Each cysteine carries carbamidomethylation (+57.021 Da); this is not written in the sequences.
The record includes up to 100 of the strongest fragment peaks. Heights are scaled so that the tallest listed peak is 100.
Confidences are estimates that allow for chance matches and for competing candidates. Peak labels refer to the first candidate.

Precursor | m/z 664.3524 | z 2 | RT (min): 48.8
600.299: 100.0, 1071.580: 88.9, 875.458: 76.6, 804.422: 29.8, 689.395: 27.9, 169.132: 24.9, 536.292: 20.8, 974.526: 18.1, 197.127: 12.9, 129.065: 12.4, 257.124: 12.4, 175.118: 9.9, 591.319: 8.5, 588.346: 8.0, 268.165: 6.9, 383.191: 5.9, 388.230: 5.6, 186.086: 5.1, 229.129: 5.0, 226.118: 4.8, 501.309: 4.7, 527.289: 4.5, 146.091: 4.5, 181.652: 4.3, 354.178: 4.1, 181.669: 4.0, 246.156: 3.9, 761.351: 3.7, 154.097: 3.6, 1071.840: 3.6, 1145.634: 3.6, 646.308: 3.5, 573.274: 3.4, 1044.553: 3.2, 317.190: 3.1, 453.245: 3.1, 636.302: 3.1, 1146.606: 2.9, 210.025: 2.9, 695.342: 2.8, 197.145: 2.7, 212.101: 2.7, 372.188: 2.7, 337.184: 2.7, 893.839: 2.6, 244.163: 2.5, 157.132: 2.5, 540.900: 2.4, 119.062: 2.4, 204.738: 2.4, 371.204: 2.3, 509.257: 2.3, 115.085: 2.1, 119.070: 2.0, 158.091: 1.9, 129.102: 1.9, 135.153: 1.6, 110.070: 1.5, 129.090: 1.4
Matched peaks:
| m/z | ion |
|---|---|
| 175.118 | y1 |
| 246.156 | y2 |
| 317.190 | y3 |
| 388.230 | y4 |
| 588.346 | y6 |
| 689.395 | y7 |
| 804.422 | y8 |
| 875.458 | y9 |
| 974.526 | y10 |
| 1071.580 | y11 |
| 536.292 | y11 2+ |
| 129.065 | b2 |
| 257.124 | b3 |
| 354.178 | b4 |
| 453.245 | b5 |
| 158.091 | y1-NH3 |
| 371.204 | y4-NH3 |
| 527.289 | y11-H2O 2+ |
| 591.319 | y12-H2O 2+ |
| 229.129 | a3 |
| 169.132 | int(PV-CO) |
| 186.086 | int(GQ) |
| 197.127 | int(PV) |
| 226.118 | int(QP) |
| 268.165 | int(PVA) |
| 383.191 | int(PVAD) |
Possible sequences:
  AGQPVADTSLAAAR (secure)
Mods: none | Calculated monoisotopic mass: 1326.6892 Da | Precursor mass error: +0.8 ppm | Bonds covered: 11 of 13 | Taxon: Mycobacterium tuberculosis | Neutral mass: 1326.690 Da | Order not fixed by the main ion series: A1-G2, S9-L10

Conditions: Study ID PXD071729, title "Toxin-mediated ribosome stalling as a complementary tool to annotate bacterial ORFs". Species: Mycobacterium tuberculosis H37Rv. Proteins were digested with trypsin. Acquisition was done on Orbitrap Eclipse.